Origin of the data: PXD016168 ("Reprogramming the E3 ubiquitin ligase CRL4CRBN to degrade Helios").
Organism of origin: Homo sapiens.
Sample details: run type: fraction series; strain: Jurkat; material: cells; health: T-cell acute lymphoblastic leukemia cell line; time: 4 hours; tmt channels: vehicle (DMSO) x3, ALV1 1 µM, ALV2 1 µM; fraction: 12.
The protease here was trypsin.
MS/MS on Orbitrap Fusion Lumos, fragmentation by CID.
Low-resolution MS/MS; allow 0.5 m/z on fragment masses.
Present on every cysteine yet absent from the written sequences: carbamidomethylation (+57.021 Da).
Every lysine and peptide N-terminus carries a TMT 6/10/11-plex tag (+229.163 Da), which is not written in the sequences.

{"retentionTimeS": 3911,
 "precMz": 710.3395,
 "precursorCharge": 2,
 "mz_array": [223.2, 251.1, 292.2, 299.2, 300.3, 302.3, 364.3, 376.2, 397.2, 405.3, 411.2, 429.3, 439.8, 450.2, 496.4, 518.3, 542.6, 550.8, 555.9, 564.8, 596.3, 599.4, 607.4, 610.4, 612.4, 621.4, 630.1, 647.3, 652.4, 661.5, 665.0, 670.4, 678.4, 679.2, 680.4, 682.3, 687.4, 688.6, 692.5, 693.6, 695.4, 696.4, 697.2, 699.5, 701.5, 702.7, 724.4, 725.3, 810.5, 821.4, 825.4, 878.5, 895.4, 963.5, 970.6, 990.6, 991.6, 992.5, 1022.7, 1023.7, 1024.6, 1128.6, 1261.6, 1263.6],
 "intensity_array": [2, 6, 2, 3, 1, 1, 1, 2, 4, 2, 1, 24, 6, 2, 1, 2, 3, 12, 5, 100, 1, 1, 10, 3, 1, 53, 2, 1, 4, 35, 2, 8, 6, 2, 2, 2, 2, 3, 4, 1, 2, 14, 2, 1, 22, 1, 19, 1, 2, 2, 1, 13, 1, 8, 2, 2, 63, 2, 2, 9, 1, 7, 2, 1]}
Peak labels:
- 292.2: y2 +LC
- 429.3: y3 +H
- 696.4: y6 +PGI
- 610.4: b3 +GYC
- 724.4: b4 +N
- 878.5: b6 +PG
- 991.6: b7 +I
- 1128.6: b8 +H
- 564.8: b8++
- 621.4: b9++ +L
- 678.4: y6-H2O
- 963.5: a7
- 701.5: p-H2O++
- 725.3: b4 M+1
- 992.5: b7 M+1
Call: GYCNPGIHLC, almost certain
Modifications: only the fixed ones
Precursor mass error: +0.5 ppm
Protein's organism: Homo sapiens
Termini: one end was not made by the enzyme
Residues the ladder does not order: G1-C3, P5-G6